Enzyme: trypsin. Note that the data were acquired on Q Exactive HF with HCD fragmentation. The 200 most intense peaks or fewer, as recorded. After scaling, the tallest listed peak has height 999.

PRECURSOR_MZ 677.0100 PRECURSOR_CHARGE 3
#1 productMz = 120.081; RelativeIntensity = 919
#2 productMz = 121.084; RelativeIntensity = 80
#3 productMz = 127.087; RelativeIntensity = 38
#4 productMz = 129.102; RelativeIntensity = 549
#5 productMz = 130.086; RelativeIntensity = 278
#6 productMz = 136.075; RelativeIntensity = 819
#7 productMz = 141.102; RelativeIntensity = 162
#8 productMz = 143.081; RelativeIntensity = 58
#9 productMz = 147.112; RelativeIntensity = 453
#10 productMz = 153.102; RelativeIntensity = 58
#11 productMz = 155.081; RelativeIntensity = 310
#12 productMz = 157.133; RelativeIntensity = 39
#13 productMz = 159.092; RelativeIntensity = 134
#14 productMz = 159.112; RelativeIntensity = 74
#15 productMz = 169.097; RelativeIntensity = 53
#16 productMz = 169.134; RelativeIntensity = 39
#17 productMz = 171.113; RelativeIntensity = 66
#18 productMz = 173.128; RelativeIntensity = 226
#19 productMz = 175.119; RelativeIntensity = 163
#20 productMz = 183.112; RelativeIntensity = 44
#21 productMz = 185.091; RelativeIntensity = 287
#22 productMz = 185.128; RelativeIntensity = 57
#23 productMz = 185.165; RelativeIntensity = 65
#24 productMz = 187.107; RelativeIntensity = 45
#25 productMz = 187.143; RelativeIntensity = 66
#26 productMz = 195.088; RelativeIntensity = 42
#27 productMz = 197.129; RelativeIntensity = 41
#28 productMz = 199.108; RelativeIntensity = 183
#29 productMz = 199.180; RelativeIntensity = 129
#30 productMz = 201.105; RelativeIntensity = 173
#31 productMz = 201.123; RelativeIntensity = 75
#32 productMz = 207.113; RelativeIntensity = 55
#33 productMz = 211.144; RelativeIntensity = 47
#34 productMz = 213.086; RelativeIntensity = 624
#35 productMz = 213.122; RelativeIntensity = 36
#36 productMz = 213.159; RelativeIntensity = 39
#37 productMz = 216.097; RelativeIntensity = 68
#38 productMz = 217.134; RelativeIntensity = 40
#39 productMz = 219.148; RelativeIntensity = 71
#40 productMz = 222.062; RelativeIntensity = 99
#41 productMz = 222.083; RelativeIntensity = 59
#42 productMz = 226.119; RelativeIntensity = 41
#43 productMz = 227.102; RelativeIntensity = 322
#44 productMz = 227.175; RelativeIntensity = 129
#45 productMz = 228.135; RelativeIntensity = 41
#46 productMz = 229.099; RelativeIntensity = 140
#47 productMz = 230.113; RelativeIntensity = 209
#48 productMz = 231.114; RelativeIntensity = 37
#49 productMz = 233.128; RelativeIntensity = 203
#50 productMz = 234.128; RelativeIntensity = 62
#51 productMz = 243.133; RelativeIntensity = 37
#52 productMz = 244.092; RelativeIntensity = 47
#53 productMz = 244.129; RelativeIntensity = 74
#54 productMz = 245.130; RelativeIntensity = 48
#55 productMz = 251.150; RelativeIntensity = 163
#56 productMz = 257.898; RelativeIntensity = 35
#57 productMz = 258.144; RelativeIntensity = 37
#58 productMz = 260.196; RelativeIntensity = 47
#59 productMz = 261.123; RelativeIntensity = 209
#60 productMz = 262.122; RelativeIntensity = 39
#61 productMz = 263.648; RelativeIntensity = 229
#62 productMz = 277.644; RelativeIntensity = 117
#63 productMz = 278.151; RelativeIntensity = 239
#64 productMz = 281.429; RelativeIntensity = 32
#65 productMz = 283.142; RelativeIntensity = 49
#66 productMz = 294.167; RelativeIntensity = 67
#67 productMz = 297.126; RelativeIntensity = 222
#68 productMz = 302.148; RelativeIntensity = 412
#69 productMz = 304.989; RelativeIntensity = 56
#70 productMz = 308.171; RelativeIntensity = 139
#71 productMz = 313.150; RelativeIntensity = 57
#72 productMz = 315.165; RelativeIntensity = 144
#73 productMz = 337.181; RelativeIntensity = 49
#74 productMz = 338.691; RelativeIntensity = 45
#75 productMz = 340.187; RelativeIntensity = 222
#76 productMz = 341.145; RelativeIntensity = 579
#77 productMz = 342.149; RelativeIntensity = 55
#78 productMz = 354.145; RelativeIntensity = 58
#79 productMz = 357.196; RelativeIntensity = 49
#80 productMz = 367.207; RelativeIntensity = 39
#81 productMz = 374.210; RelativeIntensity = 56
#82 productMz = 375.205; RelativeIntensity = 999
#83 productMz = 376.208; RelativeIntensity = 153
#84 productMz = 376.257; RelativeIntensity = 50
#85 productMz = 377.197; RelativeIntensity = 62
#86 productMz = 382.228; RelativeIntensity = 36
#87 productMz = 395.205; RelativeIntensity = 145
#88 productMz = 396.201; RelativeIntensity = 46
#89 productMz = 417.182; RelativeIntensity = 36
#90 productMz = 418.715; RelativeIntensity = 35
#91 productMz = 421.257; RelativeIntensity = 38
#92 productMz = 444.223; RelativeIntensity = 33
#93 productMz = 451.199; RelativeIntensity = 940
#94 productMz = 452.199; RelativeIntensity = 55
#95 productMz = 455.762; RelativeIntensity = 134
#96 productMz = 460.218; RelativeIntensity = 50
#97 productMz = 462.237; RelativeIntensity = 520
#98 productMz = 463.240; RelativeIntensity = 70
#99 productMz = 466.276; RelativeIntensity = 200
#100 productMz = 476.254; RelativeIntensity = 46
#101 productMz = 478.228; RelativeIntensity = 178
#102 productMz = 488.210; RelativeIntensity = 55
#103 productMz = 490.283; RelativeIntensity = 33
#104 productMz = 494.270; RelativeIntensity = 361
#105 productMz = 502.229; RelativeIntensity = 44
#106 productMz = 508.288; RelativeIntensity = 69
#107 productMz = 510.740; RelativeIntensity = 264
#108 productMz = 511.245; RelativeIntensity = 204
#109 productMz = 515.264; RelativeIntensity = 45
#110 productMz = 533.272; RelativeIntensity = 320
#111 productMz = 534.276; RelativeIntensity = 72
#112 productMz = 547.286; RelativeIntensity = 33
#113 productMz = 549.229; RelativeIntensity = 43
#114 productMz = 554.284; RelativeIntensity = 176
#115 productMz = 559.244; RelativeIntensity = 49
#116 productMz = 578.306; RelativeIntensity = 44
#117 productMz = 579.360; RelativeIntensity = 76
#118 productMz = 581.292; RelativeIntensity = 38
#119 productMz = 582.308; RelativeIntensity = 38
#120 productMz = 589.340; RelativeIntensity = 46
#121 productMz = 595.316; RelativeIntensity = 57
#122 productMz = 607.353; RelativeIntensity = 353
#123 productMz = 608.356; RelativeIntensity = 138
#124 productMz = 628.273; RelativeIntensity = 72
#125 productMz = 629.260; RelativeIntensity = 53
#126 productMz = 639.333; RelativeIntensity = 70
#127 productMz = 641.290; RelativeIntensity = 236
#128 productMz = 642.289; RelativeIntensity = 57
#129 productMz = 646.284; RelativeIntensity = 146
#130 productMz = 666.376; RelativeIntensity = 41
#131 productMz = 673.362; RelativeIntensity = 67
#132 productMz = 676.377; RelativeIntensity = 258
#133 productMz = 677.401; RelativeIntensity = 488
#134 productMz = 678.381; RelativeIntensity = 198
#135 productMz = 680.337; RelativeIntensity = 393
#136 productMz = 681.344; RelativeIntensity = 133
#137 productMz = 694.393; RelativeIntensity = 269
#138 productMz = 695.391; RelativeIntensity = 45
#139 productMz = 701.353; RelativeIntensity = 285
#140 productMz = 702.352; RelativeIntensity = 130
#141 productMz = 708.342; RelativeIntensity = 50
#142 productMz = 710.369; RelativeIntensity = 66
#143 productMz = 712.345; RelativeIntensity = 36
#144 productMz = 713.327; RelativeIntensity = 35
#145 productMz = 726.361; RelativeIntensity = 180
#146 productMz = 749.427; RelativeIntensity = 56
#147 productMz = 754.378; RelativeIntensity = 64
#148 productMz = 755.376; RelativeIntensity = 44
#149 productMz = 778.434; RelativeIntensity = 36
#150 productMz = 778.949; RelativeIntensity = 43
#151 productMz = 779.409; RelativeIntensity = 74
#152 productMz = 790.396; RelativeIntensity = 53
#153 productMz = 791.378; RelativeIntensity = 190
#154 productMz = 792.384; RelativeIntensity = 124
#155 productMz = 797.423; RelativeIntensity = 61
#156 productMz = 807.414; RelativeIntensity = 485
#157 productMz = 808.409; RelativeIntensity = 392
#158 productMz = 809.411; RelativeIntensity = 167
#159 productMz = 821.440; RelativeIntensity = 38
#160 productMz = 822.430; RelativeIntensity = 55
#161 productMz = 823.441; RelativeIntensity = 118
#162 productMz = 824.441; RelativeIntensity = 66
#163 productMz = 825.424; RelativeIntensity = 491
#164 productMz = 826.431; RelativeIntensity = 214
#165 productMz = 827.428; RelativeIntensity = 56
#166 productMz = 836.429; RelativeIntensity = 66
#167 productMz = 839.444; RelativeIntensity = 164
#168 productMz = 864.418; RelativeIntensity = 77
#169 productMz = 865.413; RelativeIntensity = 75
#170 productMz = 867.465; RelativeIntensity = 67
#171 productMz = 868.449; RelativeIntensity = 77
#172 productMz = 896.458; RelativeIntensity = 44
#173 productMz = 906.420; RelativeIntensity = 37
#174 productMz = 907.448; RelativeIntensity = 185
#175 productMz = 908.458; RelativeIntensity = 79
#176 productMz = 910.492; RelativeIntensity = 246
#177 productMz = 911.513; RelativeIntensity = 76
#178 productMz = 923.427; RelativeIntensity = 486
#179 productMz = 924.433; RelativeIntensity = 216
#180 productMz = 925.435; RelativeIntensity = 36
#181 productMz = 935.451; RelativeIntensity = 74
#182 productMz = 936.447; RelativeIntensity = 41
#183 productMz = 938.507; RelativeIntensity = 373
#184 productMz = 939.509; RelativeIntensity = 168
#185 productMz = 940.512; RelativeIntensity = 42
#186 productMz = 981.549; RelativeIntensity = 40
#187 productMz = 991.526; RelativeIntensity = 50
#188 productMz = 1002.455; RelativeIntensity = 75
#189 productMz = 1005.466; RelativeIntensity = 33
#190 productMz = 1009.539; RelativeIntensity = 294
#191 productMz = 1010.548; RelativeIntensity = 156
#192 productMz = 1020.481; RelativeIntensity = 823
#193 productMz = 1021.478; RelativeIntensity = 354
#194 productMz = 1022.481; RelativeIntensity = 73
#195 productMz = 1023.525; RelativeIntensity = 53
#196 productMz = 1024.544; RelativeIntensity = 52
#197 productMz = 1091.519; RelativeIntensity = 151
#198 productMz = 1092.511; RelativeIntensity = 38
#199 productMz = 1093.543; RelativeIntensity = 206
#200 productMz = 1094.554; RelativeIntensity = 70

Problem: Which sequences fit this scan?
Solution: VSLGHISMLAPDQFASPMK, 0.99

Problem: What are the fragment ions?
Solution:
120.08 immonium F
121.08 immonium F isotope
129.10 y1-H2O
130.09 y1-NH3
147.11 y1
157.13 LA-CO internal
159.11 a2
169.10 b2-H2O
171.11 LG internal
173.13 SL-CO internal
183.11 SL-H2O internal
185.09 SP internal
185.13 LA internal
187.11 b2
195.09 GH internal
201.11 PM-CO internal
201.12 SL internal
213.09 PD internal
216.10 DQ-CO internal
217.13 ML-CO internal
229.10 PM internal
244.09 DQ internal
245.13 ML internal
251.15 HI internal
258.14 SLG internal
261.12 y2-NH3
278.15 y2
308.17 LGH internal
338.69 b7-H2O²⁺
341.15 PDQ internal
342.15 PDQ internal isotope
357.20 y3-H2O
375.21 y3
376.21 y3 isotope
421.26 LGHI internal
444.22 y4-H2O
462.24 y4
463.24 y4 isotope
466.28 a5
476.25 b5-H2O
488.21 PDQF internal
494.27 b5
502.23 y9-NH3²⁺
510.74 y9²⁺
511.25 y9²⁺ isotope
515.26 y5-H2O
533.27 y5
534.28 y5 isotope
579.36 a6
589.34 b6-H2O
607.35 b6
608.36 b6 isotope
646.28 PDQFAS internal
680.34 y6
681.34 y6 isotope
694.39 b7
695.39 b7 isotope
790.40 y7-H2O
791.38 y7-NH3
792.38 y7-NH3 isotope
807.41 b8-H2O
825.42 b8
826.43 b8 isotope
827.43 b8 2nd isotope
923.43 y8
924.43 y8 isotope
925.44 y8 2nd isotope
938.51 b9
939.51 b9 isotope
940.51 b9 2nd isotope
981.55 a10
991.53 b10-H2O
1002.46 y9-H2O
1009.54 b10
1010.55 b10 isotope
1020.48 y9
1021.48 y9 isotope
1022.48 y9 2nd isotope
1091.52 y10

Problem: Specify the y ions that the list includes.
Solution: y1, y2, y3, y4, y5, y6, y8, y9 and y10.

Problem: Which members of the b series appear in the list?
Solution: b2, b5, b6, b7, b8, b9 and b10.